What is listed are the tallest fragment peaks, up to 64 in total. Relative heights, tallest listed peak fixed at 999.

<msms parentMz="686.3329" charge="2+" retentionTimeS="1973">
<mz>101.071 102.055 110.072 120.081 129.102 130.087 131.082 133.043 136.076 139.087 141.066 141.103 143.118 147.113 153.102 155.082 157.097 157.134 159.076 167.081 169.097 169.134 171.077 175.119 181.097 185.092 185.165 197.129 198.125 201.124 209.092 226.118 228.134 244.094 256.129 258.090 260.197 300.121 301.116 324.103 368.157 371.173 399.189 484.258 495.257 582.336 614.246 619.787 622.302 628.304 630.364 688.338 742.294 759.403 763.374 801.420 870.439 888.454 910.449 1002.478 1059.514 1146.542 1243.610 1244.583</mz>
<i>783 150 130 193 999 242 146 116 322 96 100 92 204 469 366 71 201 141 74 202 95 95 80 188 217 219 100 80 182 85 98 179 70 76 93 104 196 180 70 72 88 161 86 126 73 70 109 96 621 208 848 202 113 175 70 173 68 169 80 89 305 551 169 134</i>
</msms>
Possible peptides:
* [+57.0215]-APSGNEEPC[+57.0215]LLK: 80%
* other: 20%
Fragment annotation:
147.113  y(1)
260.197  y(2)
630.364  y(5)
759.403  y(6)
888.454  y(7)
1059.514  y(9)
1146.542  y(10)
1243.610  y(11)
622.302  y(11)^2+
226.118  b(2)
742.294  b(7)
129.102  y(1)-18
130.087  y(1)-17
870.439  y(7)-18
101.071  a(1)
198.125  a(2)
157.097  internal PS-28
167.081  internal PS-18
185.092  internal PS
244.094  internal NE
258.090  internal PC[+57.0215]
301.116  internal GNE
371.173  internal PC[+57.0215]L
484.258  internal PC[+57.0215]LL
614.246  internal PSGNEE
102.055  imm(E)
133.043  imm(C(cam))

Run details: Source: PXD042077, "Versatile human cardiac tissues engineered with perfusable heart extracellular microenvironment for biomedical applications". The sample under study is from Sus scrofa domesticus. Porcine hearts decellularized and processed to ECM hydrogel; bottom-up proteomics digestion; LC-MS/MS on Q Exactive HF. Recorded for this sample: material: decellularized heart extracellular matrix hydrogel. The proteins underwent trypsin digestion. Acquisition: HCD on Q Exactive HF.